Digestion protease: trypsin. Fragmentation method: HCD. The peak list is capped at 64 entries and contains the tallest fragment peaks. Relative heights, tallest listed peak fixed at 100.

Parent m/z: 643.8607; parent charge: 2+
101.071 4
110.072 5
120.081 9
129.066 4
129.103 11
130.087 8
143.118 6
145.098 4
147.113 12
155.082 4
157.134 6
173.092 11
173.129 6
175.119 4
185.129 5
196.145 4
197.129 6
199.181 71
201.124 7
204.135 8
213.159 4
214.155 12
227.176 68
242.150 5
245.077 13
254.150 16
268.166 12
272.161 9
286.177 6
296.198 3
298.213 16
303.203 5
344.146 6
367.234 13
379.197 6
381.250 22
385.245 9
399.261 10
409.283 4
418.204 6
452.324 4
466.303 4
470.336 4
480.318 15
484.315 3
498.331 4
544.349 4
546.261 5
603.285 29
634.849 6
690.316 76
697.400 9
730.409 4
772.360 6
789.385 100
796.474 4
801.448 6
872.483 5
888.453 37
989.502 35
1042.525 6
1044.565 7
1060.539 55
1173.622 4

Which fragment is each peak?
- 418.204: y3
- 546.261: y4
- 603.285: y5
- 690.316: y6
- 789.385: y7
- 888.453: y8
- 989.502: y9
- 1060.539: y10
- 1173.622: y11
- 227.176: b2
- 298.213: b3
- 399.261: b4
- 498.331: b5
- 245.077: y2-17
- 772.360: y7-17
- 1042.525: y10-18
- 381.250: b4-18
- 480.318: b5-18
- 199.181: a2
- 470.336: a5
- 634.849: parent-18^2
- 145.098: int(AT-28)
- 155.082: int(AT-18)
- 157.134: int(LA-28)
- 173.092: int(AT)
- 173.129: int(TV-28)
- 185.129: int(LA)
- 201.124: int(TV)
- 254.150: int(ATV-18)
- 268.166: int(LAT-18)
- 272.161: int(ATV)
- 286.177: int(LAT)
- 385.245: int(LATV)
- 101.071: imm Q

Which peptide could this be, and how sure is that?
  LLATVVSGQRQD (0.99)

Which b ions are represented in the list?
b2, b3, b4 and b5.

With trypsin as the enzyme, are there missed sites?
Yes, 1; the enzyme did not cut after R10.